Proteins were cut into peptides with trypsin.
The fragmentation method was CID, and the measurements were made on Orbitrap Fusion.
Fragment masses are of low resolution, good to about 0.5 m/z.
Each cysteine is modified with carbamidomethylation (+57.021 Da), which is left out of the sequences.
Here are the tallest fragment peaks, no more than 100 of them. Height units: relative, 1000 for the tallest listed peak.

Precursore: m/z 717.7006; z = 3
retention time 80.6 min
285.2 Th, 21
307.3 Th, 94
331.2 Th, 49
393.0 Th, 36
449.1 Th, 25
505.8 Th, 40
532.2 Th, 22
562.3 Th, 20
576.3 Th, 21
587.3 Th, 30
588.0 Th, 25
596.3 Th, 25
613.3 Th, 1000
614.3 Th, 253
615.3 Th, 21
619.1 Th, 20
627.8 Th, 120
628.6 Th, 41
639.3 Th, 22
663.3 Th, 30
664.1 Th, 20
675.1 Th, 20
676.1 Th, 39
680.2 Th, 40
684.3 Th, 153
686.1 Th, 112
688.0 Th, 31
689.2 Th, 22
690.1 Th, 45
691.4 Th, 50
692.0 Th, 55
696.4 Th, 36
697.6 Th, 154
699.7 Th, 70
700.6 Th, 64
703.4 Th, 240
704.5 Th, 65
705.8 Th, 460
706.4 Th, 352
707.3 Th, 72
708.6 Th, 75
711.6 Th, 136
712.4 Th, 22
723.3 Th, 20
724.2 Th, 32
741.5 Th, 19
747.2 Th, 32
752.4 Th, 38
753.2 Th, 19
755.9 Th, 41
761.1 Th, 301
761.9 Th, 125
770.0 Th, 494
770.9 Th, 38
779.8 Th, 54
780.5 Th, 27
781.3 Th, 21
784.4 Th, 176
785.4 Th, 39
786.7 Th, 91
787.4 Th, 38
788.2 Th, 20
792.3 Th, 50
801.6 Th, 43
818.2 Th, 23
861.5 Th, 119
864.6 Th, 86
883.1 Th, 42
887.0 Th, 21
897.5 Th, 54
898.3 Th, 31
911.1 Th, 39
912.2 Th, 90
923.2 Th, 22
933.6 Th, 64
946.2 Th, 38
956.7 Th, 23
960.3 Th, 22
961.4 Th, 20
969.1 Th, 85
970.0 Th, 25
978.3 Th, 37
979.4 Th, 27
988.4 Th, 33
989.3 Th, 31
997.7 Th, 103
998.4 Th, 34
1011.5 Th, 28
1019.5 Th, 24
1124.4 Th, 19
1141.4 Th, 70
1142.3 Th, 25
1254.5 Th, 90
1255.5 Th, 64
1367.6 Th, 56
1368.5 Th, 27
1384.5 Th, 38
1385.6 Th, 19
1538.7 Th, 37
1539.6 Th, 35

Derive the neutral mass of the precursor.
The neutral mass is 2150.080 Da, from (m/z − 1.00728) × 3.

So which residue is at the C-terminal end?
Lysine, i.e. K.

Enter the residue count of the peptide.
Peptide length = 18 residues.

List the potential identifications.
NGNTYLEWYLQRPGQSPK - 90%

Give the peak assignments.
{"y6^2": 307.3, "y3": 331.2, "y9^2": 505.8, "b5-H2O": 532.2, "y10^2": 587.3, "y6": 613.3, "y6 isotope": 614.3, "b10^2": 627.8, "b6": 663.3, "parent-H2O^3": 711.6, "y7-NH3": 752.4, "y7-NH3 isotope": 753.2, "b12-H2O^2": 761.1, "b12^2": 770.0, "b7": 792.3, "y13^2": 801.6, "y14^2": 883.1, "y8": 897.5, "y8 isotope": 898.3, "b15^2": 911.1, "y15^2": 933.6, "b8": 978.3, "b8 isotope": 979.4, "b9": 1141.4, "b9 isotope": 1142.3, "b10": 1254.5, "b10 isotope": 1255.5, "b12": 1538.7, "b12 isotope": 1539.6}

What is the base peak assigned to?
The identity of the m/z 613.3 peak is y6: the last 6 residues (PGQSPK), charge 1+.

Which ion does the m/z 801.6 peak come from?
It is y13^2 at m/z 801.6: the last 13 residues (LEWYLQRPGQSPK), charge 2+.

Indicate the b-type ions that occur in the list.
b6, b7, b8, b9, b10, b12 and b15.

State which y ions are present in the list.
y3, y6, y8, y9, y10, y13, y14 and y15.